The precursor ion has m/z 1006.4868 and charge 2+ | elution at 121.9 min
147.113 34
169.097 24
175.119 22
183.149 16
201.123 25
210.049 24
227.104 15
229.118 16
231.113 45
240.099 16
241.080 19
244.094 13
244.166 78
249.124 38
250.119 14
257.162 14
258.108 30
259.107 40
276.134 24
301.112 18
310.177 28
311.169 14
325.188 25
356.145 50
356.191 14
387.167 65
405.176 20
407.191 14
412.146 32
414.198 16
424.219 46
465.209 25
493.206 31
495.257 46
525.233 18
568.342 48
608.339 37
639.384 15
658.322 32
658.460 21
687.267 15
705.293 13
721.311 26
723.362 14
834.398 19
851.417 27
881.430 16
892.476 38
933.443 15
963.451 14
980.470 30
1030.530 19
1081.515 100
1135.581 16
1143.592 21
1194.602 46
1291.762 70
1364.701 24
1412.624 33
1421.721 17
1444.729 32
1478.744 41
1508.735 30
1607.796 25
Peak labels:
| m/z | ion |
|---|---|
| 147.113 | y1 |
| 201.123 | DL-CO internal |
| 229.118 | DL internal |
| 240.099 | QE-H2O internal |
| 244.094 | QD internal |
| 249.124 | a2 |
| 258.108 | QE internal |
| 259.107 | b2-H2O |
| 276.134 | FQ internal |
| 301.112 | EGGG internal |
| 310.177 | y2 |
| 387.167 | b3-H2O |
| 405.176 | b3 |
| 407.191 | y3-NH3 |
| 414.198 | DLAN internal |
| 424.219 | y3 |
| 495.257 | y4 |
| 608.339 | y5 |
| 687.267 | b7-H2O |
| 705.293 | b7 |
| 723.362 | y6 |
| 834.398 | y7-NH3 |
| 851.417 | y7 |
| 933.443 | y17-NH3²⁺ |
| 963.451 | y8-NH3 |
| 980.470 | y8 |
| 1081.515 | y9 |
| 1194.602 | y10 |
| 1364.701 | y12 |
| 1421.721 | y13 |
| 1478.744 | y14 |
| 1607.796 | y15 |
Sequence: EFQEGGGLITEQDLANYK
Probability correct: 99%
Modified residues: none | Mass error: +2.8 ppm | Intensity explained: 51% | Bonds covered: 15 of 17 | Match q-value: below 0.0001 | Protein match: Gamma-glutamyltranspeptidase 1 (CELE_T03D8.6, B5BM47) | Organism: Caenorhabditis elegans | Precursor neutral mass: 2010.959 Da

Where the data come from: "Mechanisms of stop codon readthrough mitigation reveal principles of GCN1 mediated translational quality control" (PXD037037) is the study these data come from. The study covers Caenorhabditis elegans and Homo sapiens. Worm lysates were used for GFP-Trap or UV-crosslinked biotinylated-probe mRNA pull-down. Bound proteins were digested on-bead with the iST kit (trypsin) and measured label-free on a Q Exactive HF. The proteins were cleaved with trypsin. Mass spectrometer Q Exactive HF, fragmentation HCD.